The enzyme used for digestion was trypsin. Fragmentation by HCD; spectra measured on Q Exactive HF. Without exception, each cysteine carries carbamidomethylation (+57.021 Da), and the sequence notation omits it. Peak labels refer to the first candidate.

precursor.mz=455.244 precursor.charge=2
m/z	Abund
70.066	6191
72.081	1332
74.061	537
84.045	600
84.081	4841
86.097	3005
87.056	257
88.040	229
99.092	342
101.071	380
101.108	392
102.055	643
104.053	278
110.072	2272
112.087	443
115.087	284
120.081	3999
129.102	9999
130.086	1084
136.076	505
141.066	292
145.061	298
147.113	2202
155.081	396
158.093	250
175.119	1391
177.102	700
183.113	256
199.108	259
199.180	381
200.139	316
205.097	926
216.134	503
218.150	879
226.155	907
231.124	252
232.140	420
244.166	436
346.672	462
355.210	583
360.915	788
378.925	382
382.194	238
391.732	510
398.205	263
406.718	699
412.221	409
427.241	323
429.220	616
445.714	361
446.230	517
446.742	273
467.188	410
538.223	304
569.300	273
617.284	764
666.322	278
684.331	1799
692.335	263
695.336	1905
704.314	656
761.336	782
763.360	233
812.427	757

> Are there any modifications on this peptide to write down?
No, nothing to report.

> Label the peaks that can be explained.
[(147.113, "y1"), (218.150, "y2"), (355.210, "y3"), (569.300, "y5"), (684.331, "y6"), (812.427, "y7"), (406.718, "y7 2+"), (226.155, "b2"), (692.335, "b6"), (346.672, "b6 2+"), (382.194, "b7 2+"), (129.102, "y1-H2O"), (130.086, "y1-NH3"), (200.139, "y2-H2O"), (666.322, "y6-H2O"), (398.205, "y7-NH3 2+"), (467.188, "internal-DDVH"), (70.066, "Imm-P"), (72.081, "Imm-V"), (84.081, "Imm-K-NH3"), (88.040, "Imm-D"), (101.108, "Imm-K"), (110.072, "Imm-H")]

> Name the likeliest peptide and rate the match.
PKDDVHAK
Assignment confidence: very strong, 99%
Other contenders: none

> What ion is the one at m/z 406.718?
The peak at m/z 406.718 belongs to y7 2+, i.e. the last 7 residues (KDDVHAK), charge 2+.